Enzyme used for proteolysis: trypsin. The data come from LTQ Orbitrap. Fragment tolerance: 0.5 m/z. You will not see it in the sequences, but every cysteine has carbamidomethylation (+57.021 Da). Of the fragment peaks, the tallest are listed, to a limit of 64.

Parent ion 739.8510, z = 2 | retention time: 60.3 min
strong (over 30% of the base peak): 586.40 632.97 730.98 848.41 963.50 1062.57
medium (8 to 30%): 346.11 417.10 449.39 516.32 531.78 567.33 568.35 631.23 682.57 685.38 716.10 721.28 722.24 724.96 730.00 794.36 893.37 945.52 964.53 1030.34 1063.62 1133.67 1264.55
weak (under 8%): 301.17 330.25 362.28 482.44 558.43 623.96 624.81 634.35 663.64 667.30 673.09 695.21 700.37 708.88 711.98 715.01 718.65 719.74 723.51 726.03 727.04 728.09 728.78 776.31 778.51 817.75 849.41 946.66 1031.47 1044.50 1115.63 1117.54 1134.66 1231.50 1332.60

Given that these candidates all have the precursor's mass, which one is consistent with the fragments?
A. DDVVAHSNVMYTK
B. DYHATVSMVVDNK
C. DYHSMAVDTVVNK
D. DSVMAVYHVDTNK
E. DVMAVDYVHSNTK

E, sequence DVMAVDYVHSNTK. b and y ions with a match: 6 for A, 4 for B, 5 for C, 4 for D and 24 for E.

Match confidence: 99%
Ion assignments: b3 = 346.11, y3 = 362.28, b4 = 417.10, y4 = 449.39, y8 2+ = 482.44, b5 = 516.32, y9 2+ = 531.78, y10 2+ = 567.33, y5 = 586.40, b6 = 631.23, y11 2+ = 632.97, y6-H2O = 667.30, y12 2+ = 682.57, y6 = 685.38, precursor-H2O 2+ = 730.98, b7-H2O = 776.31, b7 = 794.36, y7 = 848.41, y7 M+1 = 849.41, b8 = 893.37, y8-H2O = 945.52, y8-H2O M+1 = 946.66, y8 = 963.50, y8 M+1 = 964.53, b9 = 1030.34, b9 M+1 = 1031.47, y9-H2O = 1044.50, y9 = 1062.57, y9 M+1 = 1063.62, y10-H2O = 1115.63, b10 = 1117.54, y10 = 1133.67, y10 M+1 = 1134.66, b11 = 1231.50, y11 = 1264.55, b12 = 1332.60